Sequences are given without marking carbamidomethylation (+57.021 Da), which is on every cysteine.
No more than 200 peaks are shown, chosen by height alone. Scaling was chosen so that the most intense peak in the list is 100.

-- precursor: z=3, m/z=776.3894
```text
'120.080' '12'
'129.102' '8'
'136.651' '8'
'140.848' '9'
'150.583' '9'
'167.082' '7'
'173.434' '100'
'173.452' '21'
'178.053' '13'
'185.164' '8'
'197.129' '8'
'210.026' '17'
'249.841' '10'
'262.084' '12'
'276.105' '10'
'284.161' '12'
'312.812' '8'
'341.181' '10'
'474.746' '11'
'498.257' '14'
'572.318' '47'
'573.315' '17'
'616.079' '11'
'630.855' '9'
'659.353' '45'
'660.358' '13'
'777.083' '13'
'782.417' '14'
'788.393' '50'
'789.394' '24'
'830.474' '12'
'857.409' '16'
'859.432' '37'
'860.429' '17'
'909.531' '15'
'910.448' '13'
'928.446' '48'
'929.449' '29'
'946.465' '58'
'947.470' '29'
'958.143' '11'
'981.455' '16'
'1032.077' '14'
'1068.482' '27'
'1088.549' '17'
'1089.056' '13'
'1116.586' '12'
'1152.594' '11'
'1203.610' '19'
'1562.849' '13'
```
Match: (ac)-MEKPESLAPVSGLSAESPGGVSR
Reliability: 0.90
Elemental formula: C98H163N27O36S
Mass error: -0.5 ppm
Precursor neutral mass: 2326.146 Da
Order not fixed by the main ion series: M1-L7, P9-V10, G12-L13, P18-R23
Peaks accounted for: 946.465 y10, 788.393 y8, 928.446 b8, 572.318 y6, 659.353 y7, 859.432 y9, 947.470 y10 isotope, 929.449 b8 isotope, 789.394 y8 isotope, 1203.610 y13, 860.429 y9 isotope, 857.409 b7, 498.257 int(PESLA), 660.358 y7 isotope, 910.448 b8-H2O, 1116.586 y12, 284.161 int(PVS), 341.181 int(PVSG), 197.129 int(PV)

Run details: The sample material stems from Mus musculus. Experimental condition: material: testis lysate; treatment: SLX/SLXL1 antibody immunoprecipitation. Proteins were subjected to digestion with trypsin. Fragmentation technique: HCD.